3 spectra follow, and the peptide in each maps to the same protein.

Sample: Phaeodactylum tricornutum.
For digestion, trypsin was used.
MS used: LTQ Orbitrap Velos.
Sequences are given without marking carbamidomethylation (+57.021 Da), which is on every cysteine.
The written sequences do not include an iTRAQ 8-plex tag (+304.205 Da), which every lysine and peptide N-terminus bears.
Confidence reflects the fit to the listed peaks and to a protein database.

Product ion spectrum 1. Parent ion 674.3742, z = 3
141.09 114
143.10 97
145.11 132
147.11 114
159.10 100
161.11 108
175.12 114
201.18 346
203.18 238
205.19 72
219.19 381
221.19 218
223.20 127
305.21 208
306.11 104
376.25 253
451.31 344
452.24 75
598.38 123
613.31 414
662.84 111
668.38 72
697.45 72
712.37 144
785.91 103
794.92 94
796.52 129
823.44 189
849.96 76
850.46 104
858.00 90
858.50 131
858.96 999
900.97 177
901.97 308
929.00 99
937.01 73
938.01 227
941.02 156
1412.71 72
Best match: AGSFGTREDVVFK
Match probability: 0.99
Ion assignments:
451.31: y1
598.38: y2
697.45: y3
796.52: y4
794.92: y11(2+)
823.44: y12(2+)
376.25: b1
613.31: b9(2+)
662.84: b10(2+)
712.37: b11(2+)
785.91: b12(2+)
668.38: prec-H2O(3+)
305.21: tag ion

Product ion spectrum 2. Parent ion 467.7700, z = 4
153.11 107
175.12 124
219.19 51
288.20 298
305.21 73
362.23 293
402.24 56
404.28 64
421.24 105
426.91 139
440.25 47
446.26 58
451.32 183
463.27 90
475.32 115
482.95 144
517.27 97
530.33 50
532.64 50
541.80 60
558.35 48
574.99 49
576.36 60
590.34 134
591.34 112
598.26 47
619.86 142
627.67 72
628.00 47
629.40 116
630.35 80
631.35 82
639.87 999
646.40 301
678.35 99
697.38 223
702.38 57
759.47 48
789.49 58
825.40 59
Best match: GIDPVRAPQLDLNR
Match probability: 0.99
Ion assignments:
175.12: y1
402.24: y3
517.27: y4
630.35: y5
541.80: y9(2+)
591.34: y10(2+)
639.87: y11(2+)
426.91: y11(3+)
697.38: y12(2+)
362.23: b1
475.32: b2
590.34: b3
619.86: b9(2+)
631.35: y11-NH3(2+)
463.27: prec-H2O(4+)

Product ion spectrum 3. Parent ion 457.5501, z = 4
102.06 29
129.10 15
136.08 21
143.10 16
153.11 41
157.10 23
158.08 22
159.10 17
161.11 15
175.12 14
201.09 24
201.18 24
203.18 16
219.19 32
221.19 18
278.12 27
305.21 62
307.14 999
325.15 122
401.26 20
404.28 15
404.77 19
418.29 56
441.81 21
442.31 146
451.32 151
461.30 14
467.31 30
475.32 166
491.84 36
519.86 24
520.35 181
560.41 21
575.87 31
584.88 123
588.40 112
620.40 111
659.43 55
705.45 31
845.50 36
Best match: IGLAEGVKK
Match probability: 0.99
Ion assignments:
451.32: y1
442.31: y2(2+)
491.84: y3(2+)
520.35: y4(2+)
584.88: y5(2+)
620.40: y6(2+)
705.45: y8(2+)
418.29: b1
475.32: b2
588.40: b3
659.43: b4
845.50: b6
575.87: y5-H2O(2+)
560.41: a3
129.10: internal GV-CO
157.10: internal GV
201.09: internal AE
102.06: Imm-E
305.21: tag ion

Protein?
Biotin carboxylase (ACC2, B7GEB5).